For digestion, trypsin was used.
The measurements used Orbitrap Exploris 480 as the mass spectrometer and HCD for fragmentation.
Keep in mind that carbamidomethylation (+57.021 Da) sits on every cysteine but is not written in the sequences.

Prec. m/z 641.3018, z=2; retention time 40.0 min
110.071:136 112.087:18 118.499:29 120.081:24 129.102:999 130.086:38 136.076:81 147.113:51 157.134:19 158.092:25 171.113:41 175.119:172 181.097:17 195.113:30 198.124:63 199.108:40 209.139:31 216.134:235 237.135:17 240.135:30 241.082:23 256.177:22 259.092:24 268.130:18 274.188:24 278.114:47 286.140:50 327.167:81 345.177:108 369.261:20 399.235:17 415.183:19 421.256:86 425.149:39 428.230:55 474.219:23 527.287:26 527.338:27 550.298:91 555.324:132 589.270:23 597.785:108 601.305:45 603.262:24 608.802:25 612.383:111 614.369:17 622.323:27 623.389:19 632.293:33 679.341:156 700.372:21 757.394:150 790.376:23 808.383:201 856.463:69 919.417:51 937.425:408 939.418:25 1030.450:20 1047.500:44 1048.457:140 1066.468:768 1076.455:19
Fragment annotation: 175.119 (y1+); 274.188 (y2+); 421.256 (y3+); 550.298 (y4+); 679.341 (y5+); 808.383 (y6+); 937.425 (y7+); 1066.468 (y8+); 597.785 (y9++); 216.134 (b2+); 345.177 (b3+); 474.219 (b4+); 603.262 (b5+); 158.092 (y1-NH3+); 256.177 (y2-H2O+); 790.376 (y6-H2O+); 919.417 (y7-H2O+); 1048.457 (y8-H2O+); 589.270 (y9-NH3++); 198.124 (b2-H2O+); 199.108 (b2-NH3+); 327.167 (b3-H2O+); 632.293 (parent-H2O++); 241.082 (int. EE-H2O); 259.092 (int. EE); 112.087 (R-NH3 immonium); 120.081 (F immonium)
Leading candidate: SKEEEEEFVR, probability 99%
PTMs: none
Elemental formula: C54H84N14O22
Monoisotopic mass: 1280.5885 Da
Precursor neutral mass: 1280.589 Da